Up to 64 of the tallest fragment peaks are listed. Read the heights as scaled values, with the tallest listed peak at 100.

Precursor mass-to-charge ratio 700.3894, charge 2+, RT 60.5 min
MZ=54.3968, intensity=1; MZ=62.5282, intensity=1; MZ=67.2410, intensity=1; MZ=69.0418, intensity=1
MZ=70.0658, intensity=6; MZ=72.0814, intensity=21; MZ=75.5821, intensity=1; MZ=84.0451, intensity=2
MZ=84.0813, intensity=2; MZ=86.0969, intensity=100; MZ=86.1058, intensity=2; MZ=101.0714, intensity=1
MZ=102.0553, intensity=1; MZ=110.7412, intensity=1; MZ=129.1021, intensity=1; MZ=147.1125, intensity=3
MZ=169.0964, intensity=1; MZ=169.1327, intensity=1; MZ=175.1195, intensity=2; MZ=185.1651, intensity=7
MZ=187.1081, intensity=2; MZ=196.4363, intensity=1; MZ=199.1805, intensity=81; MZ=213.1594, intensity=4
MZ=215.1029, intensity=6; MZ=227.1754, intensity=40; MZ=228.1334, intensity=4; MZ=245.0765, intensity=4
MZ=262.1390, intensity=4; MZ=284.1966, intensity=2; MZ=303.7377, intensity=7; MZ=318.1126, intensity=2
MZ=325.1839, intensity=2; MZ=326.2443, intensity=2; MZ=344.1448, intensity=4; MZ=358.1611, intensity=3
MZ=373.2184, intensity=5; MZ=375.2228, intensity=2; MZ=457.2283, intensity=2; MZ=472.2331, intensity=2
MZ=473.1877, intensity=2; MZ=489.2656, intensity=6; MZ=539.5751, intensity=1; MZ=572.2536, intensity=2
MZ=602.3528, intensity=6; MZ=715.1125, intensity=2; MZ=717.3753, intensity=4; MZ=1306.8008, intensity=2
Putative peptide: LIVDELDLNLDK, 0.99
Calculated mass: 1398.7606 Da
Error: +2.6 ppm
Share of listed intensity explained: 87%
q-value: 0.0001
Precursor neutral mass: 1398.764 Da
Explained peaks: 147.1125 -> y1+; 262.1390 -> y2+; 375.2228 -> y3+; 489.2656 -> y4+; 602.3528 -> y5+; 717.3753 -> y6+; 227.1754 -> b2+; 326.2443 -> b3+; 129.1021 -> y1-H2O+; 199.1805 -> a2+; 185.1651 -> internal-IV-CO; 187.1081 -> internal-VD-CO; 213.1594 -> internal-IV; 215.1029 -> internal-VD; 228.1334 -> internal-LN; 245.0765 -> internal-DE; 344.1448 -> internal-VDE; 358.1611 -> internal-DEL; 457.2283 -> internal-IVDE; 473.1877 -> internal-DELD; 72.0814 -> imm V; 84.0451 -> imm E-H2O; 84.0813 -> imm K-NH3; 86.0969 -> imm L/I; 102.0553 -> imm E

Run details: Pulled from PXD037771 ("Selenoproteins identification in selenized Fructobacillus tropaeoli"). The analysed material came from Fructobacillus tropaeoli. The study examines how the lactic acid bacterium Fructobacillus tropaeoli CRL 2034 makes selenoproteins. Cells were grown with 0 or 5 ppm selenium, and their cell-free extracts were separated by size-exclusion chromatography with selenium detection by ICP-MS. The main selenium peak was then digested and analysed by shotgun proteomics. The peptides come from proteins digested with trypsin. Measured on Q Exactive HF (HCD).